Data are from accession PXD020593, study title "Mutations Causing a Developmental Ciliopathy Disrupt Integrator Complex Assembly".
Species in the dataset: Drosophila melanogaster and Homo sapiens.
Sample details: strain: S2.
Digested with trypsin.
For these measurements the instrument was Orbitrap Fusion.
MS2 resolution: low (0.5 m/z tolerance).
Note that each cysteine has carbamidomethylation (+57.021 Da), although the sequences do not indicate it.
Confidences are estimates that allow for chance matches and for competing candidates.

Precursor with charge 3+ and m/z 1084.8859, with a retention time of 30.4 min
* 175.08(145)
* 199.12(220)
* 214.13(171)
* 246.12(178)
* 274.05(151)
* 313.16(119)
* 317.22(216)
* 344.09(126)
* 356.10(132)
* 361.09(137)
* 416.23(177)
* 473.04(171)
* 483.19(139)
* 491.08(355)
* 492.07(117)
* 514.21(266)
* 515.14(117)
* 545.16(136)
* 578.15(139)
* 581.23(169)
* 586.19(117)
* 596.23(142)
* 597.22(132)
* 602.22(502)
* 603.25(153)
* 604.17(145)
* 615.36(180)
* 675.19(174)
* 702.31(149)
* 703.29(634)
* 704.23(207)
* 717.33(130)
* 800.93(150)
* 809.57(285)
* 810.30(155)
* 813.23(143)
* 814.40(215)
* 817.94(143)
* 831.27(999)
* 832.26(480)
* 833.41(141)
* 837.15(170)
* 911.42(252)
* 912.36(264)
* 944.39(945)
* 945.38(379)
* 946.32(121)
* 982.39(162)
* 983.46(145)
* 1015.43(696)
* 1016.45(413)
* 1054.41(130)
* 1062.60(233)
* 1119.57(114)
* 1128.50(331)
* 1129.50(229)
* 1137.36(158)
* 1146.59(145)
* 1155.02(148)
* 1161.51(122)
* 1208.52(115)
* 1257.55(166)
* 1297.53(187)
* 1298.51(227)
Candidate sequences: {"VNVCLNHPQVLCLSPTYELAIQTGEVAAR": "confident, 99%"}
Precursor mass error: -2.2 ppm
Bond coverage: 19 of 28
From protein: DEAD-box helicase Dbp80 (Dbp80, O61305)
Location: 137-165
Order taken from the database: V1-N2, N6-H7, P8-V10, L11-S14, P15-Y17
Interpreted peaks: 831.27: y8, 944.39: y9, 1015.43: y10, 703.29: y7, 602.22: y6, 832.26: y8 M+1, 1016.45: y10 M+1, 945.38: y9 M+1, 1128.50: y11, 1129.50: y11 M+1, 317.22: y3, 814.40: y8-NH3, 704.23: y7 M+1, 246.12: y2, 416.23: y4, 214.13: b2, 473.04: b4, 837.15: b7, 581.23: b10++, 1257.55: y12, 810.30: y15++, 603.25: y6 M+1, 1155.02: b20++, 175.08: y1, 817.94: b14++, 545.16: y5, 1161.51: b10, 313.16: b3, 586.19: b5, 1208.52: y22++, 1119.57: b19++